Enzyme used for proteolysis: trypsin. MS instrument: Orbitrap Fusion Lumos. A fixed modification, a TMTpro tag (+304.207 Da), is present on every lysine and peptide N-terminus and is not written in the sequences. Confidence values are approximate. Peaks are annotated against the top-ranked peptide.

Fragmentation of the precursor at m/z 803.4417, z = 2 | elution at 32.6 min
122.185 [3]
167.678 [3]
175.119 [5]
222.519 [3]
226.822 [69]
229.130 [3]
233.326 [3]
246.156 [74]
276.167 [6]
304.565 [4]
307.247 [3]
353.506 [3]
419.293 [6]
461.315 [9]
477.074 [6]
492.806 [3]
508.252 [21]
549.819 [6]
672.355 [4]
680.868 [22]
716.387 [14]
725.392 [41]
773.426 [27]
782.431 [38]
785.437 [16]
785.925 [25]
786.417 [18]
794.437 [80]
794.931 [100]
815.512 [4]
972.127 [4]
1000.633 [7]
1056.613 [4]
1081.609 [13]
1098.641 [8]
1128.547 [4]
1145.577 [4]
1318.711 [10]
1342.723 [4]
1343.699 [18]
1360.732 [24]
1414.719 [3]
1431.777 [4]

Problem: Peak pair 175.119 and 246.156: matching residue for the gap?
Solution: The separation is 71.037, consistent with alanine (A) at residue mass 71.037.

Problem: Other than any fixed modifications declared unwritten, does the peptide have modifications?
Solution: Modifications to report: none.

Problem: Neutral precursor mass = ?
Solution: 1604.869 Da, the result of (m/z minus 1.00728) times 2.

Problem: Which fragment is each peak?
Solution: y1 175.119 | y2 246.156 | y4 508.252 | y10 1145.577 | b1 461.315 | b4 815.512 | b7 1098.641 | b7^2 549.819 | b9 1360.732 | b9^2 680.868 | b10 1431.777 | b10^2 716.387 | y2-17 229.130 | y10-17 1128.547 | b7-17 1081.609 | b9-18 1342.723 | b9-17 1343.699 | b9-17^2 672.355 | parent-18^2 794.437 | parent-17^2 794.931

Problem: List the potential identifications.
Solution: RPTRPADFDAR - secure

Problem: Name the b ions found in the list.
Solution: b1, b4, b7, b9 and b10.

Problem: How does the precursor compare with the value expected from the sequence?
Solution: The deviation from the calculated m/z of 803.4427 is -1.2 ppm.

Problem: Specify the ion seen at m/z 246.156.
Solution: The peak at m/z 246.156 is y2: the last 2 residues (AR), charge 1+.

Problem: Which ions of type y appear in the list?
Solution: y1, y2, y4 and y10.